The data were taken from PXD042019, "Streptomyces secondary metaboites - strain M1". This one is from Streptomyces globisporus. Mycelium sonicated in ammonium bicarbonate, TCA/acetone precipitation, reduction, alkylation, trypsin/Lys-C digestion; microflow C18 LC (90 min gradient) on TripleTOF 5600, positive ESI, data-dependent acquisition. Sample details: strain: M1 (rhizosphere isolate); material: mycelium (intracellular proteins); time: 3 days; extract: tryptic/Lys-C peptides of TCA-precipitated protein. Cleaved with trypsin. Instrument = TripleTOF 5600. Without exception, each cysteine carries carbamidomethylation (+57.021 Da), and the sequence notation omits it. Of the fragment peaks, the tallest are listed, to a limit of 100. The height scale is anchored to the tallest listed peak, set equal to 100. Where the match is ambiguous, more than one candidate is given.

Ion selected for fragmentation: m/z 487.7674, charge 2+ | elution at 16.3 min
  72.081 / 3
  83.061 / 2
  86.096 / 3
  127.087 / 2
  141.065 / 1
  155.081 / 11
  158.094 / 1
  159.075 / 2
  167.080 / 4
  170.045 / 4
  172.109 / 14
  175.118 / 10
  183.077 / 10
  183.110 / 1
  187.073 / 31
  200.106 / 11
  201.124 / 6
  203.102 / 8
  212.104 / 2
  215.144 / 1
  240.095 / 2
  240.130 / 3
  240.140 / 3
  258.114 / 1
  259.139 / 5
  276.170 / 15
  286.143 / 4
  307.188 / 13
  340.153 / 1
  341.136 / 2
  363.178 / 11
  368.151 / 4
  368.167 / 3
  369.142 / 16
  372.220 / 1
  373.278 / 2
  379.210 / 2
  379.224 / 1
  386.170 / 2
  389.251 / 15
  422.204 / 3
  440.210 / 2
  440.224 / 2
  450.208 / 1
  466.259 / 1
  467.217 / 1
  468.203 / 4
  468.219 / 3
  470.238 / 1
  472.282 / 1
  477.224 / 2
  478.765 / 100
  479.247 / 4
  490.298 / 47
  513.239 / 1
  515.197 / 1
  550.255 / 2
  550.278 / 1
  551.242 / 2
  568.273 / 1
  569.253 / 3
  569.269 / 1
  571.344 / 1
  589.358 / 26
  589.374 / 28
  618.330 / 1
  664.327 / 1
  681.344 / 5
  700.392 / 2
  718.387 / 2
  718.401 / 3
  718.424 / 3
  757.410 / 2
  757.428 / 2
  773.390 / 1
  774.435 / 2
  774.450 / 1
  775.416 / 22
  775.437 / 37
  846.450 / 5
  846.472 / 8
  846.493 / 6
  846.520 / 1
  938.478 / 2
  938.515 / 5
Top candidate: QAGEVTITR - 99%
Elemental formula: C40H71N13O15 | Calculated mass: 973.5193 Da | Error: +1.0 ppm | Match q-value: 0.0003 | Neutral mass: 973.520 Da
Fragment ions: [(175.118, "y(1) +R"), (276.170, "y(2) +T"), (389.251, "y(3) +I"), (490.298, "y(4) +T"), (589.374, "y(5) +V"), (718.401, "y(6) +E"), (775.437, "y(7) +G"), (846.472, "y(8) +A"), (200.106, "b(2) +QA"), (386.170, "b(4) +GE"), (158.094, "y(1)-NH3"), (259.139, "y(2)-NH3"), (372.220, "y(3)-NH3"), (472.282, "y(4)-H2O"), (700.392, "y(6)-H2O"), (757.428, "y(7)-H2O"), (379.210, "y(7)-H2O++"), (183.077, "b(2)-NH3"), (240.095, "b(3)-NH3"), (368.151, "b(4)-H2O"), (369.142, "b(4)-NH3"), (467.217, "b(5)-H2O"), (468.203, "b(5)-NH3"), (568.273, "b(6)-H2O"), (569.253, "b(6)-NH3"), (681.344, "b(7)-H2O"), (172.109, "a(2)"), (478.765, "precursor-H2O++"), (479.247, "precursor-NH3++"), (187.073, "internal GE"), (201.124, "internal VT"), (286.143, "internal GEV"), (72.081, "immonium V"), (86.096, "immonium L/I")]